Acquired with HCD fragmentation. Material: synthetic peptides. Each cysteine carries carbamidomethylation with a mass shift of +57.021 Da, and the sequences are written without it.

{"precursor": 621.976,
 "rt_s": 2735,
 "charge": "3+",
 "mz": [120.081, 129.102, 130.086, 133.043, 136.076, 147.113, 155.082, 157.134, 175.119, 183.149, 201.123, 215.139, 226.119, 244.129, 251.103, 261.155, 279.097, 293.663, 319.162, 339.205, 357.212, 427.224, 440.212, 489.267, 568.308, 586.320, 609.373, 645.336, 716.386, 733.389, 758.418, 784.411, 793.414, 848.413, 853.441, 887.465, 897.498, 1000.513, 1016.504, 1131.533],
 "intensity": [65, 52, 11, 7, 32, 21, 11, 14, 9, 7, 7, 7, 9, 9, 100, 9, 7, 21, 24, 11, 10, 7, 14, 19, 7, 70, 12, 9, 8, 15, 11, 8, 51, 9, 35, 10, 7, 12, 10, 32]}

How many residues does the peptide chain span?
Peptide length = 16 residues.

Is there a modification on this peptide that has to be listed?
Nope.

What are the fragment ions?
147.113 y1 +K; 319.162 y3 +GD; 489.267 y5 +GI; 586.320 y6 +P; 293.663 y6++; 733.389 y7 +F; 848.413 y8 +D; 793.414 y14++; 279.097 b2 +DY; 645.336 b5 +PRL; 758.418 b6 +I; 887.465 b7 +E; 1016.504 b8 +E; 1131.533 b9 +D; 129.102 y1-H2O; 130.086 y1-NH3; 244.129 y2-H2O; 568.308 y6-H2O; 784.411 y14-H2O++; 251.103 a2; 155.082 PG internal; 440.212 PGIGD internal; 609.373 PRLIE internal; 120.081 imm(F); 136.076 imm(Y)

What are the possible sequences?
#1 DYPRLIEEDFPGIGDK | 0.99

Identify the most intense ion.
m/z 251.103 is labelled a2, which refers to the first 2 residues (DY), charge 1+, minus CO.

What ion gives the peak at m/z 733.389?
Identity of m/z 733.389: y7 - the last 7 residues (FPGIGDK), charge 1+.